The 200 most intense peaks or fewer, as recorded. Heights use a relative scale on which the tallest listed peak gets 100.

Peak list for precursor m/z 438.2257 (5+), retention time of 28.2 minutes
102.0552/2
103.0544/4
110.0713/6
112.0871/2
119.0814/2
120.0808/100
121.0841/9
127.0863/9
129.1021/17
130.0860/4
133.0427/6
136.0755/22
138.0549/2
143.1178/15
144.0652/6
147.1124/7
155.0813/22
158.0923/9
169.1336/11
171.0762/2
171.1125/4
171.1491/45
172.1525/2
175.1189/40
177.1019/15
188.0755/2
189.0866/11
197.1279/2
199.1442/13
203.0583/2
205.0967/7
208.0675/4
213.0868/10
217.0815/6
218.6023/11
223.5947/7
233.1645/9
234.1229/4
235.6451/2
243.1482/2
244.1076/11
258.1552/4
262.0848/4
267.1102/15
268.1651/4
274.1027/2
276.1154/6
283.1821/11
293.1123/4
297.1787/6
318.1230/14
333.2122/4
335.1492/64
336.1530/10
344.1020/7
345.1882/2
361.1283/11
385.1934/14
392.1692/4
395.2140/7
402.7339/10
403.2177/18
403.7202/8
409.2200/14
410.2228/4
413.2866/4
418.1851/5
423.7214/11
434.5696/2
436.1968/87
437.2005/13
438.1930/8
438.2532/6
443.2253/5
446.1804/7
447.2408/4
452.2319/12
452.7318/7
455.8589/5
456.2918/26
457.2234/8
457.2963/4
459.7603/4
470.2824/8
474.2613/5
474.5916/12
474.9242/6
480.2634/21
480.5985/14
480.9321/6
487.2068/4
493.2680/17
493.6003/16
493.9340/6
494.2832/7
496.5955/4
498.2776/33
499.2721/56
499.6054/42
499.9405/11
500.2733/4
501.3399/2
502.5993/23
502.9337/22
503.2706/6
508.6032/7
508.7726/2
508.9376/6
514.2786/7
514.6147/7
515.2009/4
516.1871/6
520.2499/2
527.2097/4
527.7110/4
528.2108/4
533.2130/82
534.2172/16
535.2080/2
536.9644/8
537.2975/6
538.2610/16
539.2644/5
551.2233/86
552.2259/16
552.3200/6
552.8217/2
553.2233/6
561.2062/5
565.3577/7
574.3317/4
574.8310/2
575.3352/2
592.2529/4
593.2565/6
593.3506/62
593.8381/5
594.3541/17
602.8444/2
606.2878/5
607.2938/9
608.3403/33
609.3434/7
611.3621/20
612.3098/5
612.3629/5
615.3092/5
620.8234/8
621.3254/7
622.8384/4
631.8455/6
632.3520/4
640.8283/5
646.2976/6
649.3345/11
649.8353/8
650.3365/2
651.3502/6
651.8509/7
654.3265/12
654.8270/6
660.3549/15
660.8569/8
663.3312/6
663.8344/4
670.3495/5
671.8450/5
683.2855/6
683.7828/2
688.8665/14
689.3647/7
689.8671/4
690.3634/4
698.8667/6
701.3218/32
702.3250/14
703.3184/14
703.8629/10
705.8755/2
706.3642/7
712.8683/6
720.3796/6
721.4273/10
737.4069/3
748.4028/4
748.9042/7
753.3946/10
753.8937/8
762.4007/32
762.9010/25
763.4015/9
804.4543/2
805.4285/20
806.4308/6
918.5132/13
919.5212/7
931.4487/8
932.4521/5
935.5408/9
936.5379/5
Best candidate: VVTRHPDLKTDGFGIDTC[Carbamidomethyl]R (prob. 99%)
PTMs: carbamidomethylation on C18; Elemental formula: C93H151N29O30S; Theoretical neutral mass: 2186.0902 Da; Precursor error: +0.9 ppm; Bonds covered: 13 of 18; From protein: Calpain small subunit 1 (CAPNS1, P04632); Taxon: Homo sapiens; Residues the ladder does not order: T3-R4, P6-D7, K9-T10, F13-G14
Peaks accounted for: {"175.1189": "y1", "335.1492": "y2", "436.1968": "y3", "218.6023": "y3^2+", "551.2233": "y4", "276.1154": "y4^2+", "199.1442": "b2", "456.2918": "b4", "593.3506": "b5", "297.1787": "b5^2+", "805.4285": "b7", "403.2177": "b7^2+", "918.5132": "b8", "459.7603": "b8^2+", "574.3317": "b10^2+", "631.8455": "b11^2+", "660.3549": "b12^2+", "762.4007": "b14^2+", "508.6032": "b14^3+", "158.0923": "y1-17", "318.1230": "y2-17", "418.1851": "y3-18", "533.2130": "y4-18", "267.1102": "y4-18^2+", "646.2976": "y5-18", "703.3184": "y6-18", "622.8384": "b11-18^2+", "651.3502": "b12-18^2+", "753.3946": "b14-18^2+", "171.1491": "a2", "565.3577": "a5", "143.1178": "int(GI-28)", "171.1125": "int(GI)", "177.1019": "int(GF-28)", "189.0866": "int(TD-28)", "205.0967": "int(GF)", "213.0868": "int(PD)", "217.0815": "int(TD)", "258.1552": "int(TR)", "262.0848": "int(TC[Carbamidomethyl])", "274.1027": "int(TDG)", "395.2140": "int(TRH)", "494.2832": "int(VTRH)", "110.0713": "H immonium", "112.0871": "R-17 immonium", "120.0808": "F immonium", "133.0427": "C(cam) immonium", "121.0841": "F immonium isotope", "172.1525": "a2 isotope", "336.1530": "y2 isotope", "403.7202": "b7^2+ isotope", "437.2005": "y3 isotope", "457.2963": "b4 isotope", "508.9376": "b14^3+ isotope", "534.2172": "y4-18 isotope", "552.2259": "y4 isotope", "574.8310": "b10^2+ isotope", "575.3352": "b10^2+ 2nd isotope", "594.3541": "b5 isotope", "632.3520": "b11^2+ isotope", "651.8509": "b12-18^2+ isotope", "660.8569": "b12^2+ isotope", "753.8937": "b14-18^2+ isotope", "762.9010": "b14^2+ isotope", "763.4015": "b14^2+ 2nd isotope", "806.4308": "b7 isotope", "919.5212": "b8 isotope"}

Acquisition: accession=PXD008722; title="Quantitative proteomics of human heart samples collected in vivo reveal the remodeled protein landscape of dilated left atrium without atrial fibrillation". Sample: Homo sapiens. Sample details: material: right atrium biopsy; clinical group: mitral valve regurgitation; fraction: 7. Protease for the digest: trypsin. MS2 spectra: HCD, acquired on Q Exactive.